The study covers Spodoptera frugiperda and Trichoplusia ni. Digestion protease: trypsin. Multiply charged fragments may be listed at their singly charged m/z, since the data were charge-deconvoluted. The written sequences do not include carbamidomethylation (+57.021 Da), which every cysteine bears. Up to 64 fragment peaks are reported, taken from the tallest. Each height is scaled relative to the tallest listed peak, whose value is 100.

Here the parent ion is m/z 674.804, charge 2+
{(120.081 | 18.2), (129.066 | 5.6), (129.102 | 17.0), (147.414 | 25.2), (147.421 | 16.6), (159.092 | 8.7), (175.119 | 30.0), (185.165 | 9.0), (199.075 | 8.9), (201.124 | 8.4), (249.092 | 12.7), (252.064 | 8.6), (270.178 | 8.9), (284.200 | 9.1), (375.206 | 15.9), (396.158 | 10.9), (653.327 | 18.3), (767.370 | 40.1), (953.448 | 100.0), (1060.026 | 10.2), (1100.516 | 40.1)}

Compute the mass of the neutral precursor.
1347.593 Da, calculated as (m/z − 1.00728) × 2.

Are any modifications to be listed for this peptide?
Yes, the peptide is modified: oxidation on M1.

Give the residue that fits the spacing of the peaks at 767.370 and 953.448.
With a residue mass of 186.079, tryptophan (W) matches the gap of 186.078.

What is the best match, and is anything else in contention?
M[Oxidation]TFWNSLYDR
Match confidence: confident

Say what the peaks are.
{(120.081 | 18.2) imm(F), (129.066 | 5.6) ?, (129.102 | 17.0) ?, (147.414 | 25.2) ?, (147.421 | 16.6) ?, (159.092 | 8.7) imm(W), (175.119 | 30.0) y1, (185.165 | 9.0) ?, (199.075 | 8.9) ?, (201.124 | 8.4) internal-SL, (249.092 | 12.7) b2, (252.064 | 8.6) ?, (270.178 | 8.9) ?, (284.200 | 9.1) ?, (375.206 | 15.9) ?, (396.158 | 10.9) b3, (653.327 | 18.3) y5, (767.370 | 40.1) y6, (953.448 | 100.0) y7, (1060.026 | 10.2) ?, (1100.516 | 40.1) y8}

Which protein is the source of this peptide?
Esterase B1-like (LOC113502887, A0A7E5WJF2, Trichoplusia ni), residues 516 to 525.

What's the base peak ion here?
Ion: y7. m/z: 953.448. Corresponds to the last 7 residues (WNSLYDR), charge 1+.

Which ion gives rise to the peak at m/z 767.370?
m/z 767.370 is due to y6, that is, the last 6 residues (NSLYDR), charge 1+.